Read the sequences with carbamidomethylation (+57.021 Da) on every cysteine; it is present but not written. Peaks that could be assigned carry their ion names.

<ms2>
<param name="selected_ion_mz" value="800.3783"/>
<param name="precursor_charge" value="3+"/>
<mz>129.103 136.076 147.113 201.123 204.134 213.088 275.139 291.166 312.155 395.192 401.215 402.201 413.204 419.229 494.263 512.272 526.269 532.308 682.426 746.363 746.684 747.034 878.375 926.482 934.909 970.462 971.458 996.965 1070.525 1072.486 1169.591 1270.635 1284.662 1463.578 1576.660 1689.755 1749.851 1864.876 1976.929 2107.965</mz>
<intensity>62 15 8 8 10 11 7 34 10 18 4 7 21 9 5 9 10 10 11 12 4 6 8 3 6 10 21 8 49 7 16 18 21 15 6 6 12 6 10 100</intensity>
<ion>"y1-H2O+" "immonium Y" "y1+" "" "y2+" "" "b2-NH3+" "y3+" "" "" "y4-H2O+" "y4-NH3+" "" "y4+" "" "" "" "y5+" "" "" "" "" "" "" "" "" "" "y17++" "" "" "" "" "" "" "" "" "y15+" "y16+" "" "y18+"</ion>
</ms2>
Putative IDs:
  YKDQDEEDRAIMMELLQSGK (good, 90%)
Mods: none | Calculated monoisotopic mass: 2398.1145 Da | Precursor error: -0.6 ppm | Explained intensity: 48% | Backbone bonds with an ion: 9 of 19 | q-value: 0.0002 | Protein match: Nuclear export mediator factor NEMF (LOC113504953, A0A7E5WRL0) | Residues: 842-861 | Organism: Trichoplusia ni | Neutral mass: 2398.113 Da

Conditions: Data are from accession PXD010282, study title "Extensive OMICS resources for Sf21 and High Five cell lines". The study covers Spodoptera frugiperda and Trichoplusia ni. Conditions of this sample: strain: High Five; material: cells; extract: tryptic peptides, high pH reversed-phase prefractionated; method: MaxQuant Andromeda peak list, HCD FTMS. Enzyme: trypsin. Processing: isotope clusters collapsed and converted to charge 1; other peaks left as measured.